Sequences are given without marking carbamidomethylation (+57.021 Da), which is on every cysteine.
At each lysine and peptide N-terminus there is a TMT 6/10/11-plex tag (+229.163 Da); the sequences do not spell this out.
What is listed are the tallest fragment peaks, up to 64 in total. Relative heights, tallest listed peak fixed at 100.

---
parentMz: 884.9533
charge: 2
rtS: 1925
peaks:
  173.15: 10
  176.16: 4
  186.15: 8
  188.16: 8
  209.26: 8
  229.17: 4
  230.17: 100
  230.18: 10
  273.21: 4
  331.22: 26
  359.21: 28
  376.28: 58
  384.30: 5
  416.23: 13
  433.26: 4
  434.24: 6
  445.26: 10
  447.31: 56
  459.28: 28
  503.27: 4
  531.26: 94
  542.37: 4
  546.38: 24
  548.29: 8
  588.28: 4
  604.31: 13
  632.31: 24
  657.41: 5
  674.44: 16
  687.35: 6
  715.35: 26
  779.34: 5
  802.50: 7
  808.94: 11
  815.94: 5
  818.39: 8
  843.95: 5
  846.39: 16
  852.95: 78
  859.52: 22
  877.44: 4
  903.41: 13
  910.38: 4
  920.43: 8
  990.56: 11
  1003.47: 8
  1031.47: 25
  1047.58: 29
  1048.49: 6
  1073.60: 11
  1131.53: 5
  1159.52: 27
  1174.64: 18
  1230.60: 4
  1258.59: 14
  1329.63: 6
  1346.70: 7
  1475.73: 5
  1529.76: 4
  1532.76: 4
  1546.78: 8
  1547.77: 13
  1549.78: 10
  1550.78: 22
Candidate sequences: {"EGDTM[+15.9949]MGQQVAK": "secure, 99%"}
Modified residues: oxidation on M5 | Formula: C67[13C]8H127N17[15N]2O25S2 | Calculated monoisotopic mass: 1767.8901 Da | Precursor mass error: +1.1 ppm | Explained intensity: 72% | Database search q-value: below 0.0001 | Source protein: Prostaglandin reductase 1 (PTGR1, Q14914) | Protein positions: 59-70 | Organism: Homo sapiens
What each peak is: cleaved tag at 230.17; b3 at 531.26; precursor-CH4SO++ at 852.95; y1 at 376.28; y2 at 447.31; b1 at 359.21; b9-CH4SO at 1159.52; a1 at 331.22; b5-CH4SO at 715.35; b8-CH4SO at 1031.47; b4 at 632.31; y3 at 546.38; y6 at 859.52; y9-CH4SO at 1174.64; b6-CH4SO at 846.39; y4 at 674.44; b10-CH4SO at 1258.59; a4 at 604.31; b2 at 416.23; b7-CH4SO at 903.41; y8-CH4SO at 1073.60; y7 at 990.56; y5 at 802.50; y11-CH4SO at 1346.70; b11-CH4SO at 1329.63; b5 at 779.34; y4-NH3 at 657.41; a3 at 503.27; b6 at 910.38

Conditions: The sample was sourced from Homo sapiens. Sample conditions: run type: fraction series; material: cells; fraction: 3. Proteolysis: trypsin. Instrument = Q Exactive HF; fragmentation = HCD.